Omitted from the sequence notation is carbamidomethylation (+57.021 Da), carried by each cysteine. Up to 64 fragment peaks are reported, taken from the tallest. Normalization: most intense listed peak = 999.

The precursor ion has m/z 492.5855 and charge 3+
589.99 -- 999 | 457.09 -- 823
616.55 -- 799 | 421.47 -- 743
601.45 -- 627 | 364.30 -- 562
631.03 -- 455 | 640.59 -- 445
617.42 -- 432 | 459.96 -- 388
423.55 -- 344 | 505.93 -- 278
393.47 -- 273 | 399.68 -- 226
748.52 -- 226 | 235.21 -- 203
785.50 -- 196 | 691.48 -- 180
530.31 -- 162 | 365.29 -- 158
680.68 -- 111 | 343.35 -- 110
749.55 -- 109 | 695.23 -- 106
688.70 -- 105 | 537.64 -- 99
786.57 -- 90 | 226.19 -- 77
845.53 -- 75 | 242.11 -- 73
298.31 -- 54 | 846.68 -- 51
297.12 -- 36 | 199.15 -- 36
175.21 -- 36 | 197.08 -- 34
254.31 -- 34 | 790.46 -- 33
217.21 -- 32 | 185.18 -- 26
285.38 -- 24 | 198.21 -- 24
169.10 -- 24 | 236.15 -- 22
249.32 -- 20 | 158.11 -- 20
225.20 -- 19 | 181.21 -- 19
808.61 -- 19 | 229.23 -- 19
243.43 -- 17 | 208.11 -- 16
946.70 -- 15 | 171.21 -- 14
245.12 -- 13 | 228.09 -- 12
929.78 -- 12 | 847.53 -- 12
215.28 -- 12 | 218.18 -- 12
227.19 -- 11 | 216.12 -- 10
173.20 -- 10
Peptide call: VPTPAPQPASMSHR (confidence 0.99)
Modified residues: none
Monoisotopic mass: 1474.7351 Da
Error: -0.3 ppm
Share of listed intensity explained: 50%
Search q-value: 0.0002
Protein: Stabilizer of axonemal microtubules 4 (Saxo4, Q148A4)
Location: 279-292
Neutral mass: 1474.735 Da
Stretches of unproven order: P4-A5, P8-A9, M11-H13
Ions assigned:
589.99 -- 999 "y11^2" | 457.09 -- 823 "y8^2"
616.55 -- 799 "unknown" | 421.47 -- 743 "b9-18^2"
601.45 -- 627 "unknown" | 364.30 -- 562 "unknown"
631.03 -- 455 "unknown" | 640.59 -- 445 "y12^2"
617.42 -- 432 "y5" | 459.96 -- 388 "y13^3"
423.55 -- 344 "unknown" | 505.93 -- 278 "y9^2"
393.47 -- 273 "y7^2" | 399.68 -- 226 "unknown"
748.52 -- 226 "unknown" | 235.21 -- 203 "unknown"
785.50 -- 196 "y7" | 691.48 -- 180 "b7"
530.31 -- 162 "y4" | 365.29 -- 158 "unknown"
680.68 -- 111 "unknown" | 343.35 -- 110 "unknown"
749.55 -- 109 "unknown" | 695.23 -- 106 "unknown"
688.70 -- 105 "unknown" | 537.64 -- 99 "unknown"
786.57 -- 90 "y7 M+1" | 226.19 -- 77 "unknown"
845.53 -- 75 "unknown" | 242.11 -- 73 "unknown"
298.31 -- 54 "b3" | 846.68 -- 51 "unknown"
297.12 -- 36 "unknown" | 199.15 -- 36 "unknown"
175.21 -- 36 "y1" | 197.08 -- 34 "unknown"
254.31 -- 34 "unknown" | 790.46 -- 33 "unknown"
217.21 -- 32 "unknown" | 185.18 -- 26 "unknown"
285.38 -- 24 "unknown" | 198.21 -- 24 "unknown"
169.10 -- 24 "unknown" | 236.15 -- 22 "unknown"
249.32 -- 20 "unknown" | 158.11 -- 20 "unknown"
225.20 -- 19 "unknown" | 181.21 -- 19 "unknown"
808.61 -- 19 "unknown" | 229.23 -- 19 "unknown"
243.43 -- 17 "unknown" | 208.11 -- 16 "unknown"
946.70 -- 15 "unknown" | 171.21 -- 14 "unknown"
245.12 -- 13 "unknown" | 228.09 -- 12 "unknown"
929.78 -- 12 "unknown" | 847.53 -- 12 "unknown"
215.28 -- 12 "unknown" | 218.18 -- 12 "unknown"
227.19 -- 11 "unknown" | 216.12 -- 10 "unknown"
173.20 -- 10 "unknown"

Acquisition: Derived from Mus musculus. Conditions of this sample: material: testis lysate; treatment: immunoprecipitation with anti-ASB9 antibody; extract: ASB9 immunoprecipitate, in-gel digest. Proteolytic enzyme: trypsin. The instrument used was LTQ Orbitrap Velos. Low-resolution MS/MS; allow 0.5 m/z on fragment masses.